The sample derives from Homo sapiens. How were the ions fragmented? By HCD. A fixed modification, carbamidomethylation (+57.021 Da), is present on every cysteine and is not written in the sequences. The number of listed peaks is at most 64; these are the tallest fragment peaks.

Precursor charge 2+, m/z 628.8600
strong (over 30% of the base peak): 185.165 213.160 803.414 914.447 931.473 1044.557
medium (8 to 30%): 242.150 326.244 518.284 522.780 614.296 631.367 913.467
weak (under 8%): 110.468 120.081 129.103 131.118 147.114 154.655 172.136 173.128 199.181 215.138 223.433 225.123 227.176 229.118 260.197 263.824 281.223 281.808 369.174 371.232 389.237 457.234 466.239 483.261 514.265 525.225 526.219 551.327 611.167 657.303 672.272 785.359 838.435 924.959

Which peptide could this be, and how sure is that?
VIIQGDLEELK
Chance of being right: 0.99
Alternative assignments: -

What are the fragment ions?
y7: 803.41
a2: 185.17
y9: 1044.56
b2: 213.16
y8: 931.47
y8-NH3: 914.45
IQ internal: 242.15
y9(2+): 522.78
y5: 631.37
b3: 326.24
y8-H2O: 913.47
y4: 518.28
II-CO internal: 199.18
y2: 260.20
y1: 147.11
y3: 389.24
y8-H2O(2+): 457.23
II internal: 227.18
y8(2+): 466.24
y1-H2O: 129.10
y9-NH3(2+): 514.27
DL internal: 229.12
y3-H2O: 371.23